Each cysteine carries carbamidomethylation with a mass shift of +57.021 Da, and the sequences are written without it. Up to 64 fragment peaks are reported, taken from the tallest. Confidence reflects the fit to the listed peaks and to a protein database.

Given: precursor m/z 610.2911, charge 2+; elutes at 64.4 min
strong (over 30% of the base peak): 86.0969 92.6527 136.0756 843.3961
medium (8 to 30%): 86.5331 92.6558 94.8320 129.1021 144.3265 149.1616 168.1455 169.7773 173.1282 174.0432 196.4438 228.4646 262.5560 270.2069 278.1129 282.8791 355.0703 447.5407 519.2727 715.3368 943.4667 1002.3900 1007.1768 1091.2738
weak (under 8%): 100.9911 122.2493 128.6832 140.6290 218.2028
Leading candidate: GGYVGATYFER (confidence 0.90)
Modified residues: none; Formula: C56H78N14O17; Monoisotopic mass: 1218.5669 Da; Precursor error: +0.6 ppm; Share of listed intensity explained: 33%; Protein: NEDD8-conjugating enzyme UBC12 (ube2m, A0A671W3I1); Species: Sparus aurata; Observed mass: 1218.568 Da
Fragment annotation: 715.3368 is y5, 843.3961 is y7, 278.1129 is b3, 136.0756 is Imm-Y

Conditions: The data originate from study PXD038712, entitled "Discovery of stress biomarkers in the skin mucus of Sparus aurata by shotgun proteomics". This sample is of Sparus aurata origin. Recorded for this sample: material: skin mucus; treatment: hypoxia. The digestion used trypsin. Measurements were performed with Q Exactive as the instrument.